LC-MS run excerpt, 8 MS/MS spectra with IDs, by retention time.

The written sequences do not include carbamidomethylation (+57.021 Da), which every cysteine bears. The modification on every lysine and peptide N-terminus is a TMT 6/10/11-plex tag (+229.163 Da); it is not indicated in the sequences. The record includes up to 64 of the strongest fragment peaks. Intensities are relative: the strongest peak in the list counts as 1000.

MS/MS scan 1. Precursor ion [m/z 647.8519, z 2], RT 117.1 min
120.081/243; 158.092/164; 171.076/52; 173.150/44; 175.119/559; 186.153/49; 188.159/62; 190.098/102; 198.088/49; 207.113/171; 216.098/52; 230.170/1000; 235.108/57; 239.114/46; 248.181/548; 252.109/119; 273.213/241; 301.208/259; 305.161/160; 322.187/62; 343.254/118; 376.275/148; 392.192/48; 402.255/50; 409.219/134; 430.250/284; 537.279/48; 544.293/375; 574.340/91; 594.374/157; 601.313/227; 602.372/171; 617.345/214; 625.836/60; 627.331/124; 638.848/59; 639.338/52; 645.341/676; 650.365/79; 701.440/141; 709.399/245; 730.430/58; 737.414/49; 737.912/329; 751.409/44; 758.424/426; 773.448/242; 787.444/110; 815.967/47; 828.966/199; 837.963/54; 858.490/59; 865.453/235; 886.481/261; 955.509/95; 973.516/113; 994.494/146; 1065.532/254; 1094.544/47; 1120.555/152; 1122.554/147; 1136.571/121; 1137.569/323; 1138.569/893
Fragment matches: 175.119 is y1, 322.187 is y2, 409.219 is y3, 537.279 is y4, 650.365 is y5, 751.409 is y6, 865.453 is y7, 994.494 is y8, 301.208 is b1, 430.250 is b2, 544.293 is b3, 645.341 is b4, 758.424 is b5, 886.481 is b6, 973.516 is b7, 158.092 is y1-NH3, 305.161 is y2-NH3, 392.192 is y3-NH3, 627.331 is b4-H2O, 955.509 is b7-H2O, 273.213 is a1, 402.255 is a2, 617.345 is a4, 730.430 is a5, 858.490 is a6, 638.848 is precursor-H2O^2+, 639.338 is precursor-NH3^2+, 198.088 is internal NT-H2O, 207.113 is internal SF-CO, 216.098 is internal NT, 235.108 is internal SF, 120.081 is immonium F, 230.170 is intact tag
Hits:
  AENTLQSFR (0.99)
Mass error: +1.0 ppm
Protein: Vimentin (VIM, P08670)
Termini: one end was not made by the enzyme

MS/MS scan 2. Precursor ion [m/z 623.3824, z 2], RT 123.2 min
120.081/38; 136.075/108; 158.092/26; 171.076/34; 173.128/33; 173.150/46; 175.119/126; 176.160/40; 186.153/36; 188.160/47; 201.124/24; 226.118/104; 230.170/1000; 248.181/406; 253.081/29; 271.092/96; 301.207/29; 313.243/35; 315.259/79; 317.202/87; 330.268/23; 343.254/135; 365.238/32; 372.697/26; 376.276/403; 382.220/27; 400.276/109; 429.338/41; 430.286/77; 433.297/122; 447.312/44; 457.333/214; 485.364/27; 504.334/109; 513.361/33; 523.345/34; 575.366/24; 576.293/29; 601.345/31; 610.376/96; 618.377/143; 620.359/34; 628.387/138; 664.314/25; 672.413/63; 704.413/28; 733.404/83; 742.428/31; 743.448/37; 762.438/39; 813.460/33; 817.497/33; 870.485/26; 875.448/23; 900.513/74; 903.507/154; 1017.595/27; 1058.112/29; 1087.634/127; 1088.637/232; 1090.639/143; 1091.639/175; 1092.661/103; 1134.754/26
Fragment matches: 376.276 is y1, 433.297 is y2, 504.334 is y3, 618.377 is y4, 733.404 is y5, 903.507 is y7, 343.254 is b1, 400.276 is b2, 513.361 is b3, 628.387 is b4, 742.428 is b5, 813.460 is b6, 870.485 is b7, 601.345 is y4-NH3, 610.376 is b4-H2O, 315.259 is a1, 485.364 is a3, 230.170 is intact tag
Hits:
  LGLDNAGK (0.99)
Mass error: +0.7 ppm
Termini: one end was not made by the enzyme

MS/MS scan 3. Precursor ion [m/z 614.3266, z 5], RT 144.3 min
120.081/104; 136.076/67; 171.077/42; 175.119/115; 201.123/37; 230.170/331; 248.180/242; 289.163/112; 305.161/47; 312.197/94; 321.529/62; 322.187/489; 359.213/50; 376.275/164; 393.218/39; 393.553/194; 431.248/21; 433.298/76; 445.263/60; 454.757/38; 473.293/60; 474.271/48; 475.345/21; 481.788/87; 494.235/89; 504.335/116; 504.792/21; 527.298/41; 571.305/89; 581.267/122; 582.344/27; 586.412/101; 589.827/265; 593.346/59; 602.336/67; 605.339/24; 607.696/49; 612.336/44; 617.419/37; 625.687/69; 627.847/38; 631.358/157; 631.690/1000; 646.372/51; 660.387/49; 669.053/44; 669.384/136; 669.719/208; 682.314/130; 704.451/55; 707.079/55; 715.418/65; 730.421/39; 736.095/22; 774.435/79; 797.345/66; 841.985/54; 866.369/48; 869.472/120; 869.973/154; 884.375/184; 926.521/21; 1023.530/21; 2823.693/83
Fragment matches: 175.119 is y1, 322.187 is y2, 494.235 is y4, 581.267 is y5, 682.314 is y6, 797.345 is y7, 884.375 is y8, 359.213 is b1, 305.161 is y2-NH3, 866.369 is y8-H2O, 602.336 is internal EKD, 715.418 is internal DLEK, 120.081 is immonium F, 136.076 is immonium Y, 230.170 is intact tag
Hits:
  EM[+15.9949]YKTDLEKDIISDTSGDFR via the M+1 peak (0.90)

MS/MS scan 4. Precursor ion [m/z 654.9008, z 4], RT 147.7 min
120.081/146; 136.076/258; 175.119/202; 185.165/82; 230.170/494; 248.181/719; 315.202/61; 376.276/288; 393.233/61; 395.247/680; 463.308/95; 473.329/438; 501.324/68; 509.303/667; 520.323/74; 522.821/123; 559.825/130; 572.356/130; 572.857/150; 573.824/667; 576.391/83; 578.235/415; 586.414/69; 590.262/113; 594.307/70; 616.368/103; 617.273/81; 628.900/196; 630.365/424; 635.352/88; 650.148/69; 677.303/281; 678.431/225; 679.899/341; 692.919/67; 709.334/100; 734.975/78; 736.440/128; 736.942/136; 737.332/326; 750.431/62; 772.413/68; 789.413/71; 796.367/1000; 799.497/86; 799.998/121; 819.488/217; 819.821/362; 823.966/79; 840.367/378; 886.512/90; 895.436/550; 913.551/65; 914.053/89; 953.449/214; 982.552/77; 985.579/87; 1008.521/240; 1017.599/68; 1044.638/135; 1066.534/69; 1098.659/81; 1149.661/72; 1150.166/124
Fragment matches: 376.276 is y1, 473.329 is y2, 586.414 is y3, 1044.638 is y8, 522.821 is y8^2+, 572.356 is y9^2+, 628.900 is y10^2+, 678.431 is y11^2+, 734.975 is y12^2+, 799.497 is y13^2+, 913.551 is y15^2+, 395.247 is b3^2+, 1017.599 is b5, 509.303 is b5^2+, 573.824 is b6^2+, 630.365 is b7^2+, 679.899 is b8^2+, 736.440 is b9^2+, 886.512 is b13^2+, 650.148 is precursor-NH3^4+, 230.170 is intact tag, 572.857 is y9^2+ iso1, 736.942 is b9^2+ iso1, 799.998 is y13^2+ iso1, 914.053 is y15^2+ iso1
Hits:
  KSDIDEIVLVGGSTRIPK via the M+2 peak (0.99)
Protein: Endoplasmic reticulum chaperone BiP (HSPA5, P11021)

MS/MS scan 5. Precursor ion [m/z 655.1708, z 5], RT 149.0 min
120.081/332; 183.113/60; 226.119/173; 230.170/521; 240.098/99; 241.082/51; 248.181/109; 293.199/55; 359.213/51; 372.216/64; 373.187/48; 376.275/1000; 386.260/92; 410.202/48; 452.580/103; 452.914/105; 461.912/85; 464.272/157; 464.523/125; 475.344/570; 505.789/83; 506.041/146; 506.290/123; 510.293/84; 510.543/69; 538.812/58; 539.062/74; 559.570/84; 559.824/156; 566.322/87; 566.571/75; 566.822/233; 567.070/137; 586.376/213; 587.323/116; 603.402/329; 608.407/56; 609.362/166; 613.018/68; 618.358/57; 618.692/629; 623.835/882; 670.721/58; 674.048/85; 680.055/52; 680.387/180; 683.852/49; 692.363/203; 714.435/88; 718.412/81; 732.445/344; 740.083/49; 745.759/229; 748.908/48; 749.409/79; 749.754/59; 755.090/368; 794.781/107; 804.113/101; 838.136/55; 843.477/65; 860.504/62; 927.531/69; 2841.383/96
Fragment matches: 376.275 is y1, 475.344 is y2, 603.402 is y3, 732.445 is y4, 860.504 is y5, 359.213 is b1, 587.323 is b3, 372.216 is b4^2+, 566.322 is b7^2+, 623.835 is b8^2+, 692.363 is b9^2+, 461.912 is b9^3+, 748.908 is b10^2+, 927.531 is b11^2+, 618.692 is b11^3+, 680.055 is b13^3+, 755.090 is b15^3+, 804.113 is b16^3+, 586.376 is y3-NH3, 714.435 is y4-H2O, 843.477 is y5-NH3, 683.852 is b9-NH3^2+, 226.119 is internal PQ, 373.187 is internal PQF, 410.202 is internal PSPQ, 608.407 is internal HLK, 120.081 is immonium F, 230.170 is intact tag, 566.822 is b7^2+ iso1, 680.387 is b13^3+ iso1, 749.409 is b10^2+ iso1
Hits:
  ELDRFIQDHLKPSPQFQEQVK via the M+2 peak (0.95)
Protein: 2'-5'-oligoadenylate synthase 3 (OAS3, Q9Y6K5)

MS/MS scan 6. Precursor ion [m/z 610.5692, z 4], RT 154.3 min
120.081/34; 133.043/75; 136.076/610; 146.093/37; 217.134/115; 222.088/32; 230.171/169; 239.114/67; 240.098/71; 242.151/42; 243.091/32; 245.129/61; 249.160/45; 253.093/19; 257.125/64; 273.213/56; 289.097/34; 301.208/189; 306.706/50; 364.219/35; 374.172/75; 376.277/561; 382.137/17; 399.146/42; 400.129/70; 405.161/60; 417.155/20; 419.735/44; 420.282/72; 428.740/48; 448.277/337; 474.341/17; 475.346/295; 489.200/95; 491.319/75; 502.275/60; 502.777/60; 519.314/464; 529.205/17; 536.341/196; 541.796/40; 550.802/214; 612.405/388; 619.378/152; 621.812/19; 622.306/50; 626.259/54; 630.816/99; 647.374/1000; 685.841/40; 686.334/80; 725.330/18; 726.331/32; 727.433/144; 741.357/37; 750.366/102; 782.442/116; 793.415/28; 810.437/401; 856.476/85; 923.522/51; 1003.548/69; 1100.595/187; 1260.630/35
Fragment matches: 376.277 is y1, 475.346 is y2, 612.405 is y3, 306.706 is y3^2+, 727.433 is y4, 364.219 is y4^2+, 856.476 is y5, 428.740 is y5^2+, 1003.548 is y6, 502.275 is y6^2+, 1100.595 is y7, 550.802 is y7^2+, 1260.630 is y8, 630.816 is y8^2+, 301.208 is b1, 448.277 is b2, 519.314 is b3, 647.374 is b4, 810.437 is b5, 923.522 is b6, 419.735 is y5-H2O^2+, 541.796 is y7-H2O^2+, 621.812 is y8-H2O^2+, 622.306 is y8-NH3^2+, 685.841 is y9-H2O^2+, 686.334 is y9-NH3^2+, 750.366 is y10-NH3^2+, 793.415 is b5-NH3, 273.213 is a1, 420.282 is a2, 491.319 is a3, 619.378 is a4, 782.442 is a5, 217.134 is internal PF-CO, 242.151 is internal LQ, 245.129 is internal PF, 253.093 is internal DH, 257.125 is internal QQ, 289.097 is internal QC, 374.172 is internal PFE, 382.137 is internal EDH, 405.161 is internal CPF, 417.155 is internal QQC, 489.200 is internal PFED, 529.205 is internal FEDH, 626.259 is internal PFEDH, 725.330 is internal PFEDHV, 120.081 is immonium F, 133.043 is immonium C(cam), 136.076 is immonium Y, 230.171 is intact tag, 502.777 is y6^2+ iso1
Hits:
  AFAQYLQQCPFEDHVK (0.99)
Mass error: +0.8 ppm
Protein: Albumin (ALB, P02768)
Termini: one end was not made by the enzyme

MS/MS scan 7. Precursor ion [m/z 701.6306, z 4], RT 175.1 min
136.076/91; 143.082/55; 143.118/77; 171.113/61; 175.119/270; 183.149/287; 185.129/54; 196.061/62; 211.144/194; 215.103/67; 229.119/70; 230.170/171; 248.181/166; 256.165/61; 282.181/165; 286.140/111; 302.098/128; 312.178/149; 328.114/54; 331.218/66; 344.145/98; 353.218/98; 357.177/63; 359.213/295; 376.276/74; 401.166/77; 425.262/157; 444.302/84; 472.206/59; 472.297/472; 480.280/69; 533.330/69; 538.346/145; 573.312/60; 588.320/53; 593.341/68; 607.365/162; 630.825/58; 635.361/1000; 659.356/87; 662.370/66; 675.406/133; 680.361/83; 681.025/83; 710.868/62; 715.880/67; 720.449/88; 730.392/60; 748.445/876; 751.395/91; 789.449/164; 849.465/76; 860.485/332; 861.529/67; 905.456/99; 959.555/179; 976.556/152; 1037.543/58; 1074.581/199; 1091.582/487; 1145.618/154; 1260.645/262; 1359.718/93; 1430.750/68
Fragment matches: 175.119 is y1, 312.178 is y2, 425.262 is y3, 538.346 is y4, 675.406 is y5, 789.449 is y6, 860.485 is y7, 959.555 is y8, 480.280 is y8^2+, 1074.581 is y9, 1145.618 is y10, 573.312 is y10^2+, 1260.645 is y11, 630.825 is y11^2+, 1359.718 is y12, 680.361 is y12^2+, 1430.750 is y13, 715.880 is y13^2+, 751.395 is y14^2+, 359.213 is b1, 472.297 is b2, 635.361 is b3, 748.445 is b4, 861.529 is b5, 976.556 is b6, 1091.582 is b7, 331.218 is a1, 444.302 is a2, 607.365 is a3, 720.449 is a4, 143.082 is internal AA, 143.118 is internal AV-CO, 171.113 is internal AV, 183.149 is internal PL-CO, 185.129 is internal LA, 211.144 is internal PL, 215.103 is internal VD, 229.119 is internal LD, 256.165 is internal LAA, 282.181 is internal PLA, 286.140 is internal AVD, 302.098 is internal DAD, 328.114 is internal DDP, 344.145 is internal LDD, 353.218 is internal PLAA, 357.177 is internal AAVD, 401.166 is internal VDAD, 136.076 is immonium Y, 230.170 is intact tag
Hits:
  ELYLLDDPLAAVDADVANHLLHR via the M+1 peak (0.99)
Protein: ATP-binding cassette sub-family C member 10 (ABCC10, Q5T3U5)

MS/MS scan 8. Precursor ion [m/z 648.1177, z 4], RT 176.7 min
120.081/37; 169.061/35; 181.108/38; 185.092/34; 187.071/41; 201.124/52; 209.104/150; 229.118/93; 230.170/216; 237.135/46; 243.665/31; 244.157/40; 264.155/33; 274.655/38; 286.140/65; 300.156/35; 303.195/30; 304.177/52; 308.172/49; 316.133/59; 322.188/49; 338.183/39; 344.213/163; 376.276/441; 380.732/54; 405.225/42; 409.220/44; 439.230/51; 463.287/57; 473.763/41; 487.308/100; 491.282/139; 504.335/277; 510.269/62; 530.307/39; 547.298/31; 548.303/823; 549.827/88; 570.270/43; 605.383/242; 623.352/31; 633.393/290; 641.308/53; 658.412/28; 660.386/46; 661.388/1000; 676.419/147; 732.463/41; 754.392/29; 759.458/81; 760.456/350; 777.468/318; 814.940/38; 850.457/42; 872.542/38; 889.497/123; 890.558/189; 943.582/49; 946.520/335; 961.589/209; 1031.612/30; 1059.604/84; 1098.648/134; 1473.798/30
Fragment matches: 376.276 is y1, 504.335 is y2, 605.383 is y3, 303.195 is y3^2+, 676.419 is y4, 777.468 is y5, 890.558 is y6, 961.589 is y7, 1098.648 is y8, 549.827 is y8^2+, 344.213 is b1, 491.282 is b2, 548.303 is b3, 661.388 is b4, 760.456 is b5, 889.497 is b6, 946.520 is b7, 1059.604 is b8, 814.940 is b13^2+, 850.457 is b14^2+, 487.308 is y2-NH3, 244.157 is y2-NH3^2+, 658.412 is y4-H2O, 759.458 is y5-H2O, 872.542 is y6-H2O, 943.582 is y7-H2O, 1473.798 is b12-H2O, 463.287 is a2, 633.393 is a4, 732.463 is a5, 1031.612 is a8, 169.061 is internal EG-H2O, 181.108 is internal HA-CO, 187.071 is internal EG, 201.124 is internal TV, 209.104 is internal HA, 229.118 is internal VE, 237.135 is internal VH, 286.140 is internal VEG, 300.156 is internal EGL, 308.172 is internal VHA, 322.188 is internal HAI, 338.183 is internal TVH, 409.220 is internal TVHA, 439.230 is internal TTVH, 120.081 is immonium F, 230.170 is intact tag
Hits:
  NFGIVEGLMTTVHAITATQK (0.99)
Mass error: +0.6 ppm
Protein: Glyceraldehyde-3-phosphate dehydrogenase (GAPDH, P04406)
Termini: one end was not made by the enzyme

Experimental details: Taxonomy: Homo sapiens. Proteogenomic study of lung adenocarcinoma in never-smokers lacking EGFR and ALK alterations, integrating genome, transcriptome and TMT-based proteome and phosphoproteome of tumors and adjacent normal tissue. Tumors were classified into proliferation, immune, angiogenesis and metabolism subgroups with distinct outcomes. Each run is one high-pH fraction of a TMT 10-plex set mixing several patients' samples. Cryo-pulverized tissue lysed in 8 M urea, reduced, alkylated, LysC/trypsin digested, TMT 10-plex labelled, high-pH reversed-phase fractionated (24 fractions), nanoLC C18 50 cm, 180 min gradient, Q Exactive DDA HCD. Digestion: trypsin. The mass spectrometer used was Q Exactive, with HCD as the fragmentation method.